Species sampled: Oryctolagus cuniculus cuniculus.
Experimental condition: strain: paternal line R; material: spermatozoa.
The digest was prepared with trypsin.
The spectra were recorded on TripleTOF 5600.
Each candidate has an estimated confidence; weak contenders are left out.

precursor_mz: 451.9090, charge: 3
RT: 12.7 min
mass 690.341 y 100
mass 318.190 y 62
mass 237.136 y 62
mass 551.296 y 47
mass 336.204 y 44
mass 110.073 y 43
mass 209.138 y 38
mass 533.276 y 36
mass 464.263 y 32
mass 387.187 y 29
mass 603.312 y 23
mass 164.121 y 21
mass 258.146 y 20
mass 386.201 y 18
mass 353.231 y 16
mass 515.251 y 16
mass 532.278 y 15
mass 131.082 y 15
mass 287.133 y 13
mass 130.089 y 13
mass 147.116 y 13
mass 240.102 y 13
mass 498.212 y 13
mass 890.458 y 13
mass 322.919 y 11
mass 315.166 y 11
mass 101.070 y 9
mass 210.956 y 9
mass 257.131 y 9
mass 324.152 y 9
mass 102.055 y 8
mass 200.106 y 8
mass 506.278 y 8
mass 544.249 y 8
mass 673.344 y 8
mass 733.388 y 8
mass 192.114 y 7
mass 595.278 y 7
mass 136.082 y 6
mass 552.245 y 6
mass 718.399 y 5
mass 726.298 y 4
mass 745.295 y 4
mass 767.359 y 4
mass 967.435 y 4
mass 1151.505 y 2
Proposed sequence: HVVQSISAQQEK
P(correct): 99%
Mods: none
Formula: C57H96N18O20
Precursor error: +0.3 ppm
Bonds covered: 8 of 11
Observed mass: 1352.705 Da
Order not shown by the fragments: H1-V2, Q9-E11
Peak identities: y6 (690.341); b3-H2O (318.190); b2 (237.136); b5 (551.296); b3 (336.204); H immonium (110.073); a2 (209.138); b4 (464.263); y3-NH3 (387.187); y5 (603.312); y2-H2O (258.146); y3-H2O (386.201); y4-NH3 (515.251); y4 (532.278); y1 (147.116); y8 (890.458); int(VQS) (315.166); E immonium (102.055)